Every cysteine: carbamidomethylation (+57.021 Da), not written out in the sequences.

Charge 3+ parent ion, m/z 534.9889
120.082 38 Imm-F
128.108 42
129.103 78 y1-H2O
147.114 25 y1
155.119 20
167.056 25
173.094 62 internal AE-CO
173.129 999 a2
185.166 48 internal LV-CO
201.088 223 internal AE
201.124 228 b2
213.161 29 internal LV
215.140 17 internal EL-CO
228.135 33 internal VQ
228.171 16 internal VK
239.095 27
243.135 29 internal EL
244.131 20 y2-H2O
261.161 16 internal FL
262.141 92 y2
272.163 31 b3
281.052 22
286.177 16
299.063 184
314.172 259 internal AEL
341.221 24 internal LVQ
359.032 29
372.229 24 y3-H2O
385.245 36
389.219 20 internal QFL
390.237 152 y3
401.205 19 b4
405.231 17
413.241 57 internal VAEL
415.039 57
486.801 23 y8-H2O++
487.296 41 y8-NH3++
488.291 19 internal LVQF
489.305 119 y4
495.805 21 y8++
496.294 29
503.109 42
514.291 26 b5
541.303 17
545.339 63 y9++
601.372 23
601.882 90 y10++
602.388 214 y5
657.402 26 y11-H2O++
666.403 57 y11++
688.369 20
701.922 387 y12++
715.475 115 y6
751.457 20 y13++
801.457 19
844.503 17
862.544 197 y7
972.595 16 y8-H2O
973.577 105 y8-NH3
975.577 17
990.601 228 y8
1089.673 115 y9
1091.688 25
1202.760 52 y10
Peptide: TVAELVQFLLVKDK (confidence 99%)
Mods: none
Elemental formula: C75H127N17O21
Theoretical neutral mass: 1601.9392 Da
Error: +3.5 ppm
Protein match: Melanoma-associated antigen F1 (MAGEF1, Q9HAY2)
Taxon: Homo sapiens
Observed mass: 1601.945 Da

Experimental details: Biological source: Homo sapiens. The protease used was trypsin. Fragment ions were generated by HCD.